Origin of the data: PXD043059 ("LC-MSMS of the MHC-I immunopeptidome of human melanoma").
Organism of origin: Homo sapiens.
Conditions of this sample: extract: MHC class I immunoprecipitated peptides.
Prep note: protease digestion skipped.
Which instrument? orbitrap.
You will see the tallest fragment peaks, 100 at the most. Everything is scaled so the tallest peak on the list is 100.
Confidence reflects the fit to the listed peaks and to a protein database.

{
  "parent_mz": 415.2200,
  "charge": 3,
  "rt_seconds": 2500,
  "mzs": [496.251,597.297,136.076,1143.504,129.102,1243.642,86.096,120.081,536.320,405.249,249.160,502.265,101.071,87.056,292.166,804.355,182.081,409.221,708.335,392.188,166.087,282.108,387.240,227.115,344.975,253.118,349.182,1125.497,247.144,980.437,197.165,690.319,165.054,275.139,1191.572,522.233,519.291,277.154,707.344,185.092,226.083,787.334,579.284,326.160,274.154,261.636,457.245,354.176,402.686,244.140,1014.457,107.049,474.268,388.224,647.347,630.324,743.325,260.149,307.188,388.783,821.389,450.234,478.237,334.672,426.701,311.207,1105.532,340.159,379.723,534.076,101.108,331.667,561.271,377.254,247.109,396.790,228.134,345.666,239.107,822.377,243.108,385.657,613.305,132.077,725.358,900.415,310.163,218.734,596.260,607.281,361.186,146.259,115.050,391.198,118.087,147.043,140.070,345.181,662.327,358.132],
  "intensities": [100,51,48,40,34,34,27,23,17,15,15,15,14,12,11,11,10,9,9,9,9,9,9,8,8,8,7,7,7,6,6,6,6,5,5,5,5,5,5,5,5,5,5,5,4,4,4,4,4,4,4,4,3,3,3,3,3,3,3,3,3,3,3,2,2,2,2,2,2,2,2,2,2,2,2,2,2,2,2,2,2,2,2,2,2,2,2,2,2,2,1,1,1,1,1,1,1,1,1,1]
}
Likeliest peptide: KYLNQTSRSF (99%)
Modified residues: none | Precursor error: +2.0 ppm | Matched intensity: 62% | Backbone bonds with an ion: 8 of 9 | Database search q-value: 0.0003 | Protein match: Squalene synthase (FDFT1, P37268) | Organism: Homo sapiens | Order not fixed by the main ion series: K1-Y2
Fragment matches:
mz,ion
86.096,Imm-L/I
87.056,Imm-N
101.071,Imm-Q
101.108,a1
120.081,Imm-F
136.076,Imm-Y
166.087,y1
228.134,internal LN
243.108,internal NQ
244.140,internal SR
249.160,internal YL-CO
253.118,y2
260.149,b4++
274.154,b2-H2O
275.139,b2-NH3
277.154,internal YL
292.166,b2
354.176,y6-H2O++
377.254,a3
387.240,b3-H2O
388.224,b3-NH3
391.198,internal YLN
392.188,y3-NH3
405.249,b3
409.221,y3
478.237,y4-H2O
496.251,y4
502.265,b4-NH3
519.291,b4
579.284,y5-H2O
597.297,y5
630.324,b5-NH3
647.347,b5
707.344,y6-H2O
708.335,y6-NH3
725.358,y6
821.389,y7-H2O
822.377,y7-NH3
1243.642,precursor